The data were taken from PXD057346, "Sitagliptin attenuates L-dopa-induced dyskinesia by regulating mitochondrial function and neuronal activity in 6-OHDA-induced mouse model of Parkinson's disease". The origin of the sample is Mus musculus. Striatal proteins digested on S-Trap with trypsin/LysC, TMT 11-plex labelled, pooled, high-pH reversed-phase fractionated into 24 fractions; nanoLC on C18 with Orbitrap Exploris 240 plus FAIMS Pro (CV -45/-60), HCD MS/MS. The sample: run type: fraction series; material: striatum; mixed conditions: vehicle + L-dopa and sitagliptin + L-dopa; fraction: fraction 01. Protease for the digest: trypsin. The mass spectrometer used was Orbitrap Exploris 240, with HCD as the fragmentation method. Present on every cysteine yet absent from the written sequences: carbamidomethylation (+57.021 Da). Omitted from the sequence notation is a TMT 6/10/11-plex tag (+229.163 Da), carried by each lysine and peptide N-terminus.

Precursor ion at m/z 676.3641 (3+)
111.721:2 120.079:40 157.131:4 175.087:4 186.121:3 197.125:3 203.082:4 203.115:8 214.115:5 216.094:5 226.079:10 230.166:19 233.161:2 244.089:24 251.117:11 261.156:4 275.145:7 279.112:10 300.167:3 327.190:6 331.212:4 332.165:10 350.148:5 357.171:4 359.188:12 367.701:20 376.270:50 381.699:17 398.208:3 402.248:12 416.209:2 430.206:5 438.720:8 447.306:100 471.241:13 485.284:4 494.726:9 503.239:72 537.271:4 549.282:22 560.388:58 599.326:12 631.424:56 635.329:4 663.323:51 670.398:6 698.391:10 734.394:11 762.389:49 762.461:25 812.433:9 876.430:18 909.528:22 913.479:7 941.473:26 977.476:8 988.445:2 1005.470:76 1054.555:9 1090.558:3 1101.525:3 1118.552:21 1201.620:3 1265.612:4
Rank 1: TAM[+15.9949]NVNEIFMAIAK [0.95]
Mods: oxidation on M3
Elemental formula: C84[13C]8H153N19[15N]2O25S2
Precursor mass error: -14.4 ppm
Matched intensity: 79%
Protein: Ras-related protein Rab-5C (Rab5c, P35278)
Location: 167-180
Taxon: Mus musculus
Precursor neutral mass: 2026.070 Da
Residues the ladder does not order: none
Interpreted peaks:
120.08 → Imm-F
175.09 → internal-MA-28
186.12 → internal-NV-28
203.08 → internal-MA
214.12 → internal-NV
216.09 → internal-NE-28
226.08 → internal-NE-18
230.17 → cleaved tag
233.16 → internal-IF-28
244.09 → internal-NE
251.12 → internal-FM-28
261.16 → internal-IF
279.11 → internal-FM
331.21 → b1
350.15 → internal-FMA
357.17 → internal-NEI
376.27 → y1
402.25 → b2
447.31 → y2
485.28 → b3-64
549.28 → b3
560.39 → y3
599.33 → b4-64
631.42 → y4
635.33 → a4
663.32 → b4
698.39 → b5-64
734.39 → a5
762.39 → b5
762.46 → y5
812.43 → b6-64
876.43 → b6
909.53 → y6
941.47 → b7-64
977.48 → a7
988.45 → b7-17
1005.47 → b7
1054.56 → b8-64
1090.56 → a8
1101.53 → b8-17
1118.55 → b8
1201.62 → b9-64
1265.61 → b9